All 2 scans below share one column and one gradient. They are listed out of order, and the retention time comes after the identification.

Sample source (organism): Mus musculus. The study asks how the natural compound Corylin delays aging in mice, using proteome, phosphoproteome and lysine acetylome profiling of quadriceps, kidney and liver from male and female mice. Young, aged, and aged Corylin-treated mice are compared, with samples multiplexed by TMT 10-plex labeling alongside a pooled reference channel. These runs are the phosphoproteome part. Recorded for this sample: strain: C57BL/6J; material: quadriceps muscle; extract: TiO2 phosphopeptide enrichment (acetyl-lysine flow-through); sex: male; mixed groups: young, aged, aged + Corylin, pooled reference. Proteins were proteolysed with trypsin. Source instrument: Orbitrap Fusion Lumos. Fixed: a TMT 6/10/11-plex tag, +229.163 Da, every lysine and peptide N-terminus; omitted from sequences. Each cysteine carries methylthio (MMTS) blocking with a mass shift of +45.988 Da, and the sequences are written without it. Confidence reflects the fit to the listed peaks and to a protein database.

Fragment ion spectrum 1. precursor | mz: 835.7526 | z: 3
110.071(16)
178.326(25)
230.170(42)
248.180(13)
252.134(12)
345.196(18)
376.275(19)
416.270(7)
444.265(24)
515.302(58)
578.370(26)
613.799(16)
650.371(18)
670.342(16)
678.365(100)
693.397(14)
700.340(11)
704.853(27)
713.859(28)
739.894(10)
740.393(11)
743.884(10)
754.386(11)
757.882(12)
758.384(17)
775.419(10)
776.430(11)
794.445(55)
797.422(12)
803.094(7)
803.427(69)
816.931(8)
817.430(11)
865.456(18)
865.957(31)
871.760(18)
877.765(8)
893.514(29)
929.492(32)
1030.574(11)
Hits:
* DVAYPPGPPS[Phospho]NAHVTDTTK (confidence 99%)
Explained peaks: 376.28 y1+ | 578.37 y3+ | 693.40 y4+ | 794.45 y5+ | 893.51 y6+ | 1030.57 y7+ | 345.20 b1+ | 444.27 b2+ | 515.30 b3+ | 678.37 b4+ | 775.42 b5+ | 929.49 b7+ | 776.43 y5-H2O+ | 739.89 y12-H3PO4++ | 816.93 y14-H3PO4++ | 865.46 y15-H3PO4++ | 757.88 b13-H3PO4++ | 416.27 a2+ | 650.37 a4+ | 803.09 precursor-H3PO4+++ | 252.13 int PPG | 110.07 immonium H | 230.17 cleaved tag | 740.39 y12-H3PO4++ iso1 | 758.38 b13-H3PO4++ iso1 | 817.43 y14-H3PO4++ iso1 | 865.96 y15-H3PO4++ iso1
RT: 41.0 min

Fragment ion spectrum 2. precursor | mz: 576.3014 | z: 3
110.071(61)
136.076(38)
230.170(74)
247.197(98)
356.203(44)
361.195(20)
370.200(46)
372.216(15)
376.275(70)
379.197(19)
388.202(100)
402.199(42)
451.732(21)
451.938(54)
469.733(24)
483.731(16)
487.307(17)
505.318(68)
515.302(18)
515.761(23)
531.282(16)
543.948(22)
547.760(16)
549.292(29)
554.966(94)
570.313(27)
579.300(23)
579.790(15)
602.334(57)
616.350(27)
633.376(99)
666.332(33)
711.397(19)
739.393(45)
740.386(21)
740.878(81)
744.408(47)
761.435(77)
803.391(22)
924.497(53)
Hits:
* TTM[Oxidation]SHYQQEK (confidence 99%)
Explained peaks: 376.28 y1+ | 505.32 y2+ | 633.38 y3+ | 761.44 y4+ | 924.50 y5+ | 531.28 y6++ | 579.30 b3+ | 666.33 b4+ | 803.39 b5+ | 402.20 b5++ | 483.73 b6++ | 547.76 b7++ | 487.31 y2-H2O+ | 616.35 y3-NH3+ | 744.41 y4-NH3+ | 372.22 y4-H2O++ | 515.30 b3-CH4SO+ | 602.33 b4-CH4SO+ | 739.39 b5-CH4SO+ | 554.97 precursor-CH4SO+++ | 110.07 immonium H | 136.08 immonium Y | 230.17 cleaved tag
RT: 17.0 min